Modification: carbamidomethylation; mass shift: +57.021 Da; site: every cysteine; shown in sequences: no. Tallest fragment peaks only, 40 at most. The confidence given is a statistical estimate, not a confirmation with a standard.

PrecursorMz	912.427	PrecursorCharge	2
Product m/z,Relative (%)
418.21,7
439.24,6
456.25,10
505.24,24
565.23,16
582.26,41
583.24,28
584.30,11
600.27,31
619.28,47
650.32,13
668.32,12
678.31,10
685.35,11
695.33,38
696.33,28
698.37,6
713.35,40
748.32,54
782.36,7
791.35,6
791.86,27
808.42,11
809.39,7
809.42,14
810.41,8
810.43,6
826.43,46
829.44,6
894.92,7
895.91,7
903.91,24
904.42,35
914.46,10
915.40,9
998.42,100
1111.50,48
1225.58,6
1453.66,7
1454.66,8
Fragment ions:
418.21  y_3
456.25  internal-NDLL
505.24  y_4
582.26  b_5-H2O
583.24  b_5-NH3
600.27  b_5
619.28  y_5
685.35  a_6
695.33  b_6-H2O
696.33  b_6-NH3
713.35  b_6
748.32  y_6
782.36  y_13-H2O²⁺
791.35  y_13²⁺
808.42  b_7-H2O
809.42  b_7-NH3
826.43  b_7
903.91  p-NH3²⁺
998.42  y_8
1111.50  y_9
1453.66  y_12
1454.66  y_12+i
Top candidate: ELQNDLLSYENSQDR
Estimated probability: 99%
Calculated mass: 1822.8333 Da | Cleavages seen: 9 of 14 | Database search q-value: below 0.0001 | Residues whose order the peaks leave open: E1-L2, N4-D5, S8-Y9, Q13-R15

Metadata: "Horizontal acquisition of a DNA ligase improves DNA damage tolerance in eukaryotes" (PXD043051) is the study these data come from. Organism of origin: Adineta vaga. The sample: material: whole animal soluble protein extract. Digestion protease: trypsin. Note that the instrument was timsTOF Pro.